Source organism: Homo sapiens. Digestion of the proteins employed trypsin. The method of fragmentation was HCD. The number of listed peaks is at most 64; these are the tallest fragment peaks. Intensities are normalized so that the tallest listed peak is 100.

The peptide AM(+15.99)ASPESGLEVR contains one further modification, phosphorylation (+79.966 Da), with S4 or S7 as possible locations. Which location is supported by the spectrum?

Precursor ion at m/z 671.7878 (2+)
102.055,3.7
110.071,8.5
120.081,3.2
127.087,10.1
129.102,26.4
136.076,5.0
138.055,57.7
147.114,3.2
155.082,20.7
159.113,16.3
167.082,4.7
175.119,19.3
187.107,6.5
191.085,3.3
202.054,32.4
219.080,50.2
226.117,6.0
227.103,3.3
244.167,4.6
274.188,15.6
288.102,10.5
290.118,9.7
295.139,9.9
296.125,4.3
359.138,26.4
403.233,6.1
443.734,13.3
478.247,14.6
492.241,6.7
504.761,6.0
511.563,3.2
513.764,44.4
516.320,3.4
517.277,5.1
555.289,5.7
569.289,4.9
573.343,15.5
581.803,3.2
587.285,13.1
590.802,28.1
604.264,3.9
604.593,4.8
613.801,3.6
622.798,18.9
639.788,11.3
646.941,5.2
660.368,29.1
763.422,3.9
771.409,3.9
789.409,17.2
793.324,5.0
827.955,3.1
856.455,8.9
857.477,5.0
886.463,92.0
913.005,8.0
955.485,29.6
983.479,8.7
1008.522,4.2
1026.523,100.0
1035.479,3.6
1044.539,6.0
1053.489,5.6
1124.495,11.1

y6 at 660.368, y7 at 789.409 and y8 at 886.463 will fit S4 but will not fit S7. The modification sits at S4, so the peptide is AM(+15.99)AS(+79.97)PESGLEVR.

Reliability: 99%
Explained peaks: 175.119 [y1], 274.188 [y2], 403.233 [y3], 516.320 [y4], 573.343 [y5], 660.368 [y6], 789.409 [y7], 886.463 [y8], 443.734 [y8(2+)], 1124.495 [y10], 219.080 [b2], 290.118 [b3], 771.409 [y7-H2O], 955.485 [y9-H3PO4], 478.247 [y9-H3PO4(2+)], 1026.523 [y10-H3PO4], 513.764 [y10-H3PO4(2+)], 587.285 [y11-H3PO4(2+)], 155.082 [b2-CH4SO], 226.117 [b3-CH4SO], 359.138 [b4-H3PO4], 191.085 [a2], 622.798 [precursor-H3PO4(2+)], 639.788 [precursor-CH4SO(2+)], 227.103 [internal-PE], 102.055 [imm. E]